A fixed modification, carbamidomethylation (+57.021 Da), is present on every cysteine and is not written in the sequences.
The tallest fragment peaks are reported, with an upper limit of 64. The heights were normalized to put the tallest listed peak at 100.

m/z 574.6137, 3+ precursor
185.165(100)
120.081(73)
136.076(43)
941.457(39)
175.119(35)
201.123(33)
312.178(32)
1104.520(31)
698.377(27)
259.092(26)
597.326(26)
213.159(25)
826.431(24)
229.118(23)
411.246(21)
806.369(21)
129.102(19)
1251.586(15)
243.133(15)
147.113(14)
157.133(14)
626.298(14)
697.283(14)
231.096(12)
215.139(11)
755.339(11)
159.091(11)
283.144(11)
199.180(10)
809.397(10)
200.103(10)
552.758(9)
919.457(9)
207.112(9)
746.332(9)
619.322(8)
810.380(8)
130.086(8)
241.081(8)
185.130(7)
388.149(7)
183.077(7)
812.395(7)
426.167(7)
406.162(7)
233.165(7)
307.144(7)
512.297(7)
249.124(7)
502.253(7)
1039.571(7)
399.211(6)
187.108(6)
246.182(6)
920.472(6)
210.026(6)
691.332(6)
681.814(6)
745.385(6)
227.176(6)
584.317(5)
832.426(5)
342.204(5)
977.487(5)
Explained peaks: 175.119 is y1 | 312.178 is y2 | 411.246 is y3 | 597.326 is y4 | 698.377 is y5 | 826.431 is y6 | 941.457 is y7 | 1104.520 is y8 | 552.758 is y8 2+ | 1251.586 is y9 | 626.298 is y9 2+ | 755.339 is y11 2+ | 213.159 is b2 | 342.204 is b3 | 809.397 is y6-NH3 | 681.814 is y10-H2O 2+ | 746.332 is y11-H2O 2+ | 185.165 is a2 | 215.139 is int(IE-CO) | 231.096 is int(EE-CO) | 241.081 is int(EE-H2O) | 243.133 is int(IE) | 259.092 is int(EE) | 388.149 is int(EEF-H2O) | 406.162 is int(EEF) | 426.167 is int(FYN(+0.98)) | 120.081 is immonium F | 136.076 is immonium Y | 159.091 is immonium W
Candidates:
1) VIEEFYN(+0.98)QTWVHR, 0.98
Modified residues: deamidation on N7
Chemical formula: C80H112N20O23
Error: -1.0 ppm
Explained intensity: 66%
Backbone bonds with an ion: 11 of 12
Protein: Solute carrier family 2, facilitated glucose transporter member 1 (SLC2A1, P11166)
Protein positions: 39-51
Protein's organism: Homo sapiens
Order taken from the database: V1-I2

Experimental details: Sample source (organism): Homo sapiens. The digest was prepared with trypsin. Note that fragmentation was by HCD.